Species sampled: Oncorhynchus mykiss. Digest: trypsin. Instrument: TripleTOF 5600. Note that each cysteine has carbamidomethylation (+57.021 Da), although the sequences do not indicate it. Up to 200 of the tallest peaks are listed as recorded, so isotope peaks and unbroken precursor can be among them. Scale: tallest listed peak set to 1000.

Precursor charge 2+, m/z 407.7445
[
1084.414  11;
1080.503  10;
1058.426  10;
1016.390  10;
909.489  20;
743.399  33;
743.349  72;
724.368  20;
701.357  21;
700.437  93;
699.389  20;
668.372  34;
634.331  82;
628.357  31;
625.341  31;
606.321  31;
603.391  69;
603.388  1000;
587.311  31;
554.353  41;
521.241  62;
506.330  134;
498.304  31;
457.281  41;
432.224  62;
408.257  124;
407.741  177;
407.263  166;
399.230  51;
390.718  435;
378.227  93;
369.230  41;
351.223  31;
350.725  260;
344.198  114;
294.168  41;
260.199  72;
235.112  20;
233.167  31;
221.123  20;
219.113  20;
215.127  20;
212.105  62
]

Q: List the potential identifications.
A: {"NPPVFLK": "95%"}

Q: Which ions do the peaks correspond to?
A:
| m/z | ion |
|---|---|
| 260.199 | y2 |
| 506.330 | y4 |
| 603.388 | y5 |
| 700.437 | y6 |
| 350.725 | y6++ |
| 212.105 | b2 |
| 668.372 | b6 |
| 399.230 | parent-NH3++ |
| 344.198 | int. PVF |
| 457.281 | int. PVFL |
| 351.223 | y6++ isotope |